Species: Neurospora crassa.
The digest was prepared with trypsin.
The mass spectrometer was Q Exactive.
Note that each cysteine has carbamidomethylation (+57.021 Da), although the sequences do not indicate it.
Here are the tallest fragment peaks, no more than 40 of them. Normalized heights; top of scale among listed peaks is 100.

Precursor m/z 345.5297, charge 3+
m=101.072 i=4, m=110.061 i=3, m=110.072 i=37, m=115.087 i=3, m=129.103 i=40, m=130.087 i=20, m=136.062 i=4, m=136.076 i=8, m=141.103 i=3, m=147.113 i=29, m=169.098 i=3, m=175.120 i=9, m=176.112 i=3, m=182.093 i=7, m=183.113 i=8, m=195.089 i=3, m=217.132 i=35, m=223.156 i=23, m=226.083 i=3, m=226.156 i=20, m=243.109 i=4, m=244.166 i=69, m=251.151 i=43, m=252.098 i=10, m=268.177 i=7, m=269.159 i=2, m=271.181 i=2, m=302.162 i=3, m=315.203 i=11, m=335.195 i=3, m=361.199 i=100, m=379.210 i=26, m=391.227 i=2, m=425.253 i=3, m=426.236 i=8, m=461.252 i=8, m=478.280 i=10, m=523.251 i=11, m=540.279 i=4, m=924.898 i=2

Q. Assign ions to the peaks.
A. 147.113 [y1]; 244.166 [y2]; 315.203 [y3]; 251.151 [b2]; 379.210 [b3]; 478.280 [b4]; 129.103 [y1-H2O]; 130.087 [y1-NH3]; 226.156 [y2-H2O]; 425.253 [y4-H2O]; 426.236 [y4-NH3]; 540.279 [y5-NH3]; 361.199 [b3-H2O]; 461.252 [b4-NH3]; 223.156 [a2]; 141.103 [int. AP-CO]; 169.098 [int. AP]; 243.109 [int. NQ]; 101.072 [imm(Q)]; 110.072 [imm(H)]

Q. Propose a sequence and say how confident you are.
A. HIQVNQAPK - 0.99